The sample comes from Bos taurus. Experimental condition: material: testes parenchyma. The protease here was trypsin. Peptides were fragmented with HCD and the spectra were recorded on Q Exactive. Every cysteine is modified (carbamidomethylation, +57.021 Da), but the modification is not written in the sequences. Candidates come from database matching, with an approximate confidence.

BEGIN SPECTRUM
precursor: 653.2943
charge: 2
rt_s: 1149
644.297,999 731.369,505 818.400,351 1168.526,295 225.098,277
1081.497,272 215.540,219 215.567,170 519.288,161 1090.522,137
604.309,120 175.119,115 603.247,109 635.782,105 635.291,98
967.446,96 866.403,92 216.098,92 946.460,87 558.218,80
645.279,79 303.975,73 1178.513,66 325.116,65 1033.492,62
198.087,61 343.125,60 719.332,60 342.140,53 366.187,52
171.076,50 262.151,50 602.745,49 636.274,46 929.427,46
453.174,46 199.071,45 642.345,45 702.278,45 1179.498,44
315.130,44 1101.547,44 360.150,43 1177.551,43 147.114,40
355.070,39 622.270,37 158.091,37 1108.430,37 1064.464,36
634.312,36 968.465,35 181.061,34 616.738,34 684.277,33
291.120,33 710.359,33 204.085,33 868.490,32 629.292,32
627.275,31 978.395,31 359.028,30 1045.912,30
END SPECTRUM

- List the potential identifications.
  1) HSNTFDQTAER (confidence 99%)

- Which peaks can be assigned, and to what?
  158.091 y_1-NH3 | 175.119 y_1 | 225.098 b_2 | 604.309 y_5 | 644.297 parent-H2O++ | 684.277 b_6-H2O | 702.278 b_6 | 719.332 y_6 | 866.403 y_7 | 967.446 y_8 | 1064.464 y_9-NH3 | 1081.497 y_9 | 1168.526 y_10

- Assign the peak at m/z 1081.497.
  Ion: y_9. m/z: 1081.497. Corresponds to the last 9 residues (NTFDQTAER), charge 1+.

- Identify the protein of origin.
  TSC22 domain family member 2 (TSC22D2, E1BCC2), residues 204 to 214.

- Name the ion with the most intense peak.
  The annotation at m/z 644.297 is parent-H2O++, which stands for the whole peptide after loss of water.

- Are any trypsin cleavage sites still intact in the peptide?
  Missed sites: 0.